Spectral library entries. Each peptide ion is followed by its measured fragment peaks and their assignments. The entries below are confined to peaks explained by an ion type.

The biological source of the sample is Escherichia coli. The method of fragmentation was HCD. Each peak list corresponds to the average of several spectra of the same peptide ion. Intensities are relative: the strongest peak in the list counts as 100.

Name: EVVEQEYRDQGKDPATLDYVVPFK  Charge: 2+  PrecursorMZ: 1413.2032
217.133[8] "int PF-CO"
245.128[10] "int PF"
294.181[9] "y2"
373.223[5] "y3-H2O"
391.233[96] "y3"
490.302[30] "y4"
589.370[6] "y5"
752.434[28] "y6"
867.461[7] "y7"
1033.495[7] "b8"
1037.490[11] "b18^2"
1119.025[7] "b19^2"
1148.522[21] "b9"
1160.049[8] "b20-NH3^2"
1168.562[18] "b20^2"
1209.089[7] "b21-H2O^2"
1218.100[32] "b21^2"
1249.683[67] "y11"
1276.582[11] "b10"
1333.605[6] "b11"
1364.708[6] "y12"
1404.195[30] "p-H2O^2"
1461.698[13] "b12"
1558.721[11] "b13-H2O"
1576.725[100] "b13"
2073.976[16] "b18"
2336.099[8] "b20"
2407.178[5] "a21"
2435.159[18] "b21"
Posterior probability: 99%